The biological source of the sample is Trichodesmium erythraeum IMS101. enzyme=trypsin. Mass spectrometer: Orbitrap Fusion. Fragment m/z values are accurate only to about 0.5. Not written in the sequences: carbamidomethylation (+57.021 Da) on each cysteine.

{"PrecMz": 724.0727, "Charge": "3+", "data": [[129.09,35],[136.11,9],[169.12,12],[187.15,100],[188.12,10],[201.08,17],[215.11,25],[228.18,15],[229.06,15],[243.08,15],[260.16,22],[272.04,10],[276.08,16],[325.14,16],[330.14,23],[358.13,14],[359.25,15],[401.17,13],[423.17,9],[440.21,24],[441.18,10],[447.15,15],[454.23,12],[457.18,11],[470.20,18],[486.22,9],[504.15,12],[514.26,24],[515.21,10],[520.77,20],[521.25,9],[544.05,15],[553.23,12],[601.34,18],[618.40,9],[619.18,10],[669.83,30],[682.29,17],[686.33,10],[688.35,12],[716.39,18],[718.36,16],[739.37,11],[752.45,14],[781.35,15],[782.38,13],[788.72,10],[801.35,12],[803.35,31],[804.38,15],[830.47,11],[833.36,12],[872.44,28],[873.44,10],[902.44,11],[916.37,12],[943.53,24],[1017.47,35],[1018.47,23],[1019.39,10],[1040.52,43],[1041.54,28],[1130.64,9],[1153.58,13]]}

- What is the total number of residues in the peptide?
  Number of residues: 20.

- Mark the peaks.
  260.16 [y2 +KL], 359.25 [y3 +V], 601.34 [y5 +IE], 716.39 [y6 +D], 872.44 [y8 +GV], 943.53 [y9 +A], 1040.52 [y10 +P], 520.77 [y10^2], 1153.58 [y11 +L], 215.11 [b2 +TI], 330.14 [b3 +D], 401.17 [b4 +A], 514.26 [b5 +L], 902.44 [b8 +M(ox)KL], 1017.47 [b9 +D], 1130.64 [b10 +L], 187.15 [a2], 486.22 [a5], 718.36 [p-H2O^3], 515.21 [b5 iso1], 873.44 [y8 iso1], 1018.47 [b9 iso1], 1041.54 [y10 iso1]

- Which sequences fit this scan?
  TIDALM(ox)KLDLPAGVDIEVKL
Probability: 0.99
Alternatives: none

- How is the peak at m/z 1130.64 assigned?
  m/z 1130.64 is assigned as b10, that is, the first 10 residues (TIDALMKLDL), charge 1+.

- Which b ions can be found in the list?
  b2, b3, b4, b5, b8, b9 and b10.